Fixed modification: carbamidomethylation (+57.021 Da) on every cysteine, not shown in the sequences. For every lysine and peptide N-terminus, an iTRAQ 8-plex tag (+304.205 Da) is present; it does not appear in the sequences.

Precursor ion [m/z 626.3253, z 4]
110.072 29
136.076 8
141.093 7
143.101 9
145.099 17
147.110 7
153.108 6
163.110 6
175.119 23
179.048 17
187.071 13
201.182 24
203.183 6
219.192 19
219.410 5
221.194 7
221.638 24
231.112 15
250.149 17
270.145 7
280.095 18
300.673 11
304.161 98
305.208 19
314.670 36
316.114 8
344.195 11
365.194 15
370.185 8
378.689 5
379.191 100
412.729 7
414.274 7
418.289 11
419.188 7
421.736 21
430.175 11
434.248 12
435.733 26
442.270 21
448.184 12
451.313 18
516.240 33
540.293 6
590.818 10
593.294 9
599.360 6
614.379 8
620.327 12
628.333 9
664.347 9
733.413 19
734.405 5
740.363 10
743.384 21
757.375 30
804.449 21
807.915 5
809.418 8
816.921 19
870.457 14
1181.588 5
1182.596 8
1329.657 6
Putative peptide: HGEEIFGTFTMKPN(+0.98)ER [very strong, 99%]
Elemental formula: C97[13C]14H172N28[15N]2O33S; Cleavages seen: 13 of 15; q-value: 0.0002; From protein: type I protein arginine methyltransferase (C7M84_000925, A0A423TV72); Precursor neutral mass: 2501.272 Da
Labelled peaks: 379.191 is b4(2+) | 304.161 is y2 | 314.670 is b3(2+) | 516.240 is y4 | 757.375 is b4 | 110.072 is immonium H | 435.733 is b5(2+) | 221.638 is b1(2+) | 175.119 is y1 | 442.270 is b1 | 743.384 is y10(2+) | 816.921 is y11(2+) | 250.149 is b2(2+) | 870.457 is b5 | 187.071 is internal GE | 590.818 is y7(2+) | 664.347 is y8(2+) | 628.333 is b3 | 370.185 is b4-H2O(2+) | 316.114 is internal GEE | 419.188 is y3 | 414.274 is a1 | 540.293 is y6(2+) | 807.915 is y11-H2O(2+)

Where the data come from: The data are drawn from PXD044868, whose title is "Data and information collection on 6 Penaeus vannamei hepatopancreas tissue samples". Organism: Penaeus vannamei. Recorded for this sample: material: hepatopancreas; treatment: white spot syndrome virus infection; time: 12 h post infection. Proteins were cut into peptides with trypsin. Instrument: Q Exactive HF.